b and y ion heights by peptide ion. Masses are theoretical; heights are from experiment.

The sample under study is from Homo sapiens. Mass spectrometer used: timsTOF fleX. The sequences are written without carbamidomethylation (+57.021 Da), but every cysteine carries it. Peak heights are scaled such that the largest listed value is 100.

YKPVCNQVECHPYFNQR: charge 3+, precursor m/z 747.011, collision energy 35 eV
```
- 561.251 2 y8²⁺
- 824.405 1 y6
- 876.372 2 y13²⁺
- 890.419 2 b7
- 911.906 1 b14²⁺
- 925.907 1 y14²⁺
- 961.464 3 y7
- 968.927 2 b15²⁺
- 974.433 100 y15²⁺
- 989.487 2 b8
- 1032.956 3 b16²⁺
- 1038.481 2 y16²⁺
- 1118.530 3 b9
- 1121.495 1 y8
```

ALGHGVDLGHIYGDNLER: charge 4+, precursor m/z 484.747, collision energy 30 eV
```
- 645.833 16 b13²⁺
- 646.315 41 y5
- 703.347 66 b14²⁺
- 820.431 20 b9
- 866.400 64 y7
- 957.490 16 b10
- 979.484 100 y8
- 1173.565 74 y10
```

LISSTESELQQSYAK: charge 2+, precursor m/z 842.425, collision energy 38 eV
```
- 837.446 22 y7
- 960.488 19 b9
- 966.489 98 y8
- 1053.521 100 y9
- 1182.564 59 y10
```

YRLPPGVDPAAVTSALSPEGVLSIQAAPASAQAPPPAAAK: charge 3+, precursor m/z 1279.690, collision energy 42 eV
```
- 898.478 68 b8
- 921.515 19 y10
- 961.505 44 b19²⁺
- 1008.547 19 y11
- 1039.549 100 b21²⁺
- 1139.608 16 b23²⁺
- 1176.637 79 y13
```

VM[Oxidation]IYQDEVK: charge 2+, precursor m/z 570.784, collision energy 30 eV
```
- 766.344 15 b6
- 781.373 100 y6
- 894.457 96 y7
- 895.387 42 b7
- 1041.492 79 y8
```

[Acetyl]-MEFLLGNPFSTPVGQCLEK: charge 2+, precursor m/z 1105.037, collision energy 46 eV
```
- 563.253 13 b4
- 733.359 17 b6
- 847.402 87 b7
- 930.471 88 y8
- 944.455 100 b8
- 1031.519 18 y9
- 1091.523 29 b9
- 1118.551 33 y10
- 1178.555 37 b10
- 1265.620 62 y11
```

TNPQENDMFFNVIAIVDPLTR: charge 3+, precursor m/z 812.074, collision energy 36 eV
```
- 884.520 62 y8
- 930.362 100 b8
- 997.604 98 y9
- 1077.431 82 b9
- 1110.062 41 y19²⁺
```

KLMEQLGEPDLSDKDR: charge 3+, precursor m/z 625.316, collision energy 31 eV
```
- 816.880 60 y14²⁺
- 848.411 90 y7
- 873.422 100 y15²⁺
- 929.476 69 b8
- 945.464 67 y8
```

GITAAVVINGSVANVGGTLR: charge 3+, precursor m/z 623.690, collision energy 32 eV
```
- 728.418 81 y15²⁺
- 839.499 53 b9
- 886.510 88 y9
- 896.520 23 b10
- 906.521 72 y19²⁺
- 973.543 26 y10
- 983.552 72 b11
- 1030.564 100 y11
- 1144.607 53 y12
```

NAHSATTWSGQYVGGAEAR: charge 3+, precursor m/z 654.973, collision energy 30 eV
```
- 547.765 16 y11²⁺
- 730.831 33 b14²⁺
- 820.887 23 y16²⁺
- 822.410 5 y8
- 869.390 22 b8
- 950.469 54 y9
- 956.422 63 b9
- 1007.490 100 y10
- 1013.444 75 b10
- 1094.522 40 y11
- 1141.502 33 b11
```

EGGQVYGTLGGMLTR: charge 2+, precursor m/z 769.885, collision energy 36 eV
```
- 634.283 62 b6
- 848.466 37 y8
- 905.436 83 b9
- 905.487 15 y9
- 1068.551 100 y10
- 1167.619 65 y11
```

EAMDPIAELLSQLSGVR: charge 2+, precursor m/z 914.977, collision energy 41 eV
```
- 728.328 54 b7
- 857.371 41 b8
- 970.455 37 b9
- 972.584 17 y9
- 1083.539 61 b10
- 1101.626 85 y10
- 1170.571 100 b11
- 1172.663 51 y11
- 1382.800 19 y13
```

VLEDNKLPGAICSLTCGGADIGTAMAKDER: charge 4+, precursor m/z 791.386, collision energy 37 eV
```
- 826.872 100 y16²⁺
- 883.414 14 y17²⁺
- 886.440 45 b16²⁺
- 909.504 14 b8
- 921.446 21 y8
- 926.930 70 y18²⁺
- 978.467 63 y9
- 1006.945 32 y19²⁺
- 1037.563 48 b10
- 1150.647 76 b11
```

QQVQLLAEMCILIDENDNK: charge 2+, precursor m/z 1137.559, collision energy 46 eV
```
- 734.295 100 y6
- 847.379 49 y7
- 910.499 75 b8
- 960.463 36 y8
- 1041.540 71 b9
- 1073.547 49 y9
```